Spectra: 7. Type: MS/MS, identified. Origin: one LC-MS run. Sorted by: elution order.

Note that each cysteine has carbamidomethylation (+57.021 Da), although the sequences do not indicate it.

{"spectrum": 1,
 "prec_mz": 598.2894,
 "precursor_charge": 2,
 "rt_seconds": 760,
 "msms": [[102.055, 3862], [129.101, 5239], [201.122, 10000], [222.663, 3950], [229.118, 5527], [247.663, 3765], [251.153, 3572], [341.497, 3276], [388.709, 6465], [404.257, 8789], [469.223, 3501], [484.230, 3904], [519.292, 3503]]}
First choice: VEGNNYDTRK - 90%
Formula: C49H78N16O19
Monoisotopic mass: 1194.5629 Da
Intensity explained: 62%
Explained peaks: 102.055 -> immonium E | 129.101 -> y1-H2O | 201.122 -> a2 | 229.118 -> b2 | 404.257 -> y3 | 484.230 -> y8²⁺ | 519.292 -> y4

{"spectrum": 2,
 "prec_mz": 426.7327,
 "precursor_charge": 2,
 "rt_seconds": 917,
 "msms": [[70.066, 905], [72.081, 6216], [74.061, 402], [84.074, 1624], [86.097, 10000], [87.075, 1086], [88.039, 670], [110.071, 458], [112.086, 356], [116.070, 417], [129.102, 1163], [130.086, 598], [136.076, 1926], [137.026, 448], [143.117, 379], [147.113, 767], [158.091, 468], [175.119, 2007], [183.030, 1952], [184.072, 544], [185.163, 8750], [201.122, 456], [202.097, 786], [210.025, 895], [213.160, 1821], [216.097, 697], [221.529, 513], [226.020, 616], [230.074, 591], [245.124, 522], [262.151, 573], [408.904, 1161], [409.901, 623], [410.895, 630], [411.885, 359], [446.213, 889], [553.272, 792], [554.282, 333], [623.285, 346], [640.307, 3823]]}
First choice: VLSGAYSR - 95%
Formula: C37H61N11O12
Monoisotopic mass: 851.4501 Da
Intensity explained: 67%
Explained peaks: 72.081 -> immonium V | 86.097 -> immonium L/I | 112.086 -> immonium R-NH3 | 136.076 -> immonium Y | 158.091 -> y1-NH3 | 175.119 -> y1 | 185.163 -> a2 | 201.122 -> int(LS) | 213.160 -> b2 | 216.097 -> int(SGA) | 245.124 -> y2-NH3 | 262.151 -> y2 | 553.272 -> y5 | 623.285 -> y6-NH3 | 640.307 -> y6

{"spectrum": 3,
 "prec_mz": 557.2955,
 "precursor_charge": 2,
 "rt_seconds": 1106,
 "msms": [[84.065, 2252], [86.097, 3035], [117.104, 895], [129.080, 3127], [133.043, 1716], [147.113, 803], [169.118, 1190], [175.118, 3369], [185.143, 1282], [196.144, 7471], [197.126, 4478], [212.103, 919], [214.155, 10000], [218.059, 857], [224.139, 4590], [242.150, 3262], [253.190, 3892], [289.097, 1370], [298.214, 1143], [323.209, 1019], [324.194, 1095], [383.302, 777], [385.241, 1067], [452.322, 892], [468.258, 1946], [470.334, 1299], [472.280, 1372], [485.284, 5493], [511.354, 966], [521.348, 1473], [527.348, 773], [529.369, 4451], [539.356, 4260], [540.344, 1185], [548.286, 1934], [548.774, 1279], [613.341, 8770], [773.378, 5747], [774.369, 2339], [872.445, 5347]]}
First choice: QIVCGAPNVR - 99%
Formula: C46H80N16O14S
Monoisotopic mass: 1112.5761 Da
Intensity explained: 57%
Explained peaks: 86.097 -> immonium L/I | 133.043 -> immonium C(cam) | 175.118 -> y1 | 212.103 -> int(PN) | 214.155 -> a2 | 218.059 -> int(CG) | 224.139 -> b2-H2O | 242.150 -> b2 | 289.097 -> int(CGA) | 323.209 -> b3-H2O | 324.194 -> b3-NH3 | 468.258 -> y4-NH3 | 485.284 -> y4 | 548.286 -> prec-H2O²⁺ | 548.774 -> prec-NH3²⁺ | 613.341 -> y6 | 773.378 -> y7 | 872.445 -> y8

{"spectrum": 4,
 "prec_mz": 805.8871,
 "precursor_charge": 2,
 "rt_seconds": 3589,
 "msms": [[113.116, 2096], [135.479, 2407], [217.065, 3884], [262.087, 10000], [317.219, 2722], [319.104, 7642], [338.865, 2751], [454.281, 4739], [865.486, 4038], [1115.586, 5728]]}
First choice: M[+15.9949]NGLSYSQLM[+15.9949]HGLK - 90%
Formula: C68H111N19O22S2
Monoisotopic mass: 1609.7592 Da
Intensity explained: 76%
Explained peaks: 262.087 -> b2 | 317.219 -> y3 | 319.104 -> b3 | 454.281 -> y4 | 865.486 -> y8-CH4SO | 1115.586 -> y10-CH4SO

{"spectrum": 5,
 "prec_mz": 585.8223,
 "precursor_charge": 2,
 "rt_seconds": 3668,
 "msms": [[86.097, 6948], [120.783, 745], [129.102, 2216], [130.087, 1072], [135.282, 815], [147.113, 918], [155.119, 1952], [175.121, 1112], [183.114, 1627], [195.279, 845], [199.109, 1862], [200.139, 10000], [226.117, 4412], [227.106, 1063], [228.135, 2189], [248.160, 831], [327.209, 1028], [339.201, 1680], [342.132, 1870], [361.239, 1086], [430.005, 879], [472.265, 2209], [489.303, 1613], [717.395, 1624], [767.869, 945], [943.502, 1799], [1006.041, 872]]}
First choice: NIPEDITQLK - 90%
Formula: C51H87N13O18
Monoisotopic mass: 1169.6292 Da
Intensity explained: 57%
Explained peaks: 86.097 -> immonium L/I | 129.102 -> y1-H2O | 130.087 -> y1-NH3 | 147.113 -> y1 | 200.139 -> a2 | 228.135 -> b2 | 342.132 -> int(PED) | 472.265 -> y8²⁺ | 489.303 -> y4 | 943.502 -> y8

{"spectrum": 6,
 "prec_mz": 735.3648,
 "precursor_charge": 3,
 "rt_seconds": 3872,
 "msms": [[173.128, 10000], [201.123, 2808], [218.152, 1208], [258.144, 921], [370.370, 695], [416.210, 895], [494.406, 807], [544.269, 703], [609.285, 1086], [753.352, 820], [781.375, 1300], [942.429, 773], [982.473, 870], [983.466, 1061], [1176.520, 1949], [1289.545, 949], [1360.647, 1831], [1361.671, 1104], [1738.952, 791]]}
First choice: TVTGEGVTVALGHSNATFDEAK - 90%
Formula: C94H150N26O35
Monoisotopic mass: 2203.0757 Da
Intensity explained: 69%
Explained peaks: 173.128 -> a2 | 201.123 -> b2 | 218.152 -> y2 | 258.144 -> int(VTG) | 609.285 -> y5 | 781.375 -> y7 | 1176.520 -> y11 | 1360.647 -> y13

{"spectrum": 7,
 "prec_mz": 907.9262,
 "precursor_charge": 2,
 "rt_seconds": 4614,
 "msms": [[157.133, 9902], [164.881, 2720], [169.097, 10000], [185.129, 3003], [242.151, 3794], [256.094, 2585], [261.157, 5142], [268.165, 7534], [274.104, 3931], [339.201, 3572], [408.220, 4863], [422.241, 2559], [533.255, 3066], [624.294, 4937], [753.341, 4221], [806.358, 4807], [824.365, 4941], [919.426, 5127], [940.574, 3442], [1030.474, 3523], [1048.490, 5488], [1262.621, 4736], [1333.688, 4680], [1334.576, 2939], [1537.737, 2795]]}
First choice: AIGESLEQYAESEFNK - 90%
Formula: C79H119N19O30
Monoisotopic mass: 1813.8370 Da
Intensity explained: 46%
Explained peaks: 157.133 -> a2 | 185.129 -> b2 | 242.151 -> b3 | 256.094 -> int(GES-H2O) | 261.157 -> y2 | 274.104 -> int(GES) | 408.220 -> y3 | 624.294 -> y5 | 753.341 -> y6 | 806.358 -> y7-H2O | 824.365 -> y7

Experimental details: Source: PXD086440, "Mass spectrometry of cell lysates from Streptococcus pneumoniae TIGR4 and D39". Organisms in this study: Streptococcus pneumoniae TIGR4 and Streptococcus pneumoniae D39. Experimental condition: strain: TIGR4; genotype: wild type; material: cell lysate; extract: size-exclusion fractions 4-5, >10 kDa, SDS-PAGE band. Digestion enzyme: trypsin. Acquisition was done on Q Exactive HF.